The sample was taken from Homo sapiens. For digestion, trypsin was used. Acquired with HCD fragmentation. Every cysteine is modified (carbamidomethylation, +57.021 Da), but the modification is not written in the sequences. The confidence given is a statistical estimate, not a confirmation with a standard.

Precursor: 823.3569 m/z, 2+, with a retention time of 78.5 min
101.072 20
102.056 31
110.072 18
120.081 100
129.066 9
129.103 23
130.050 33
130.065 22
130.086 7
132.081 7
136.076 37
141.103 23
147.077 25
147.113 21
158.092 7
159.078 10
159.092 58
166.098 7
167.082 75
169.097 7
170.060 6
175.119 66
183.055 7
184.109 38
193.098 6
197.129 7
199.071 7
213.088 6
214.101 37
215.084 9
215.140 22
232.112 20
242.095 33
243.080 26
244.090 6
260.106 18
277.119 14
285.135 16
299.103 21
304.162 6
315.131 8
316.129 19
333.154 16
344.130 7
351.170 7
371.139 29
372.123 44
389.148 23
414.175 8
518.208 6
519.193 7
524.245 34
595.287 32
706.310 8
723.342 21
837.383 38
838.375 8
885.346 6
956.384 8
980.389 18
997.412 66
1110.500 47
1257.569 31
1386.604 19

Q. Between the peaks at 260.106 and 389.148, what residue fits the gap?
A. The observed gap, 129.042, agrees with the residue mass of glutamate (E), 129.043.

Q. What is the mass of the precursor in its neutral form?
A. From (m/z − 1.00728) × 2 we get 1644.699 Da.

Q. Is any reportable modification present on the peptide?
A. The answer is no.

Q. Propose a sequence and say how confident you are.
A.
#1 QMEFLCNQAGYER	firm

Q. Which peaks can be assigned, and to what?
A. [(101.072, "a1"), (102.056, "imm. E"), (120.081, "imm. F"), (129.066, "int(AG)"), (136.076, "imm. Y"), (158.092, "y1-NH3"), (175.119, "y1"), (232.112, "a2"), (242.095, "b2-H2O"), (243.080, "b2-NH3"), (260.106, "b2"), (277.119, "int(EF)"), (304.162, "y2"), (371.139, "b3-H2O"), (372.123, "b3-NH3"), (389.148, "b3"), (518.208, "b4-H2O"), (519.193, "b4-NH3"), (524.245, "y4"), (595.287, "y5"), (706.310, "y6-NH3"), (723.342, "y6"), (837.383, "y7"), (980.389, "y8-NH3"), (997.412, "y8"), (1110.500, "y9"), (1257.569, "y10"), (1386.604, "y11")]

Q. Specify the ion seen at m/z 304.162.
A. m/z 304.162 is identified as y2, representing the last 2 residues (ER), charge 1+.

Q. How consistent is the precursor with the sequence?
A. The computed m/z is 823.3585; the error is therefore -2.0 ppm.

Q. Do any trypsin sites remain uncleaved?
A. No.

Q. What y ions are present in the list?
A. y1, y2, y4, y5, y6, y7, y8, y9, y10 and y11.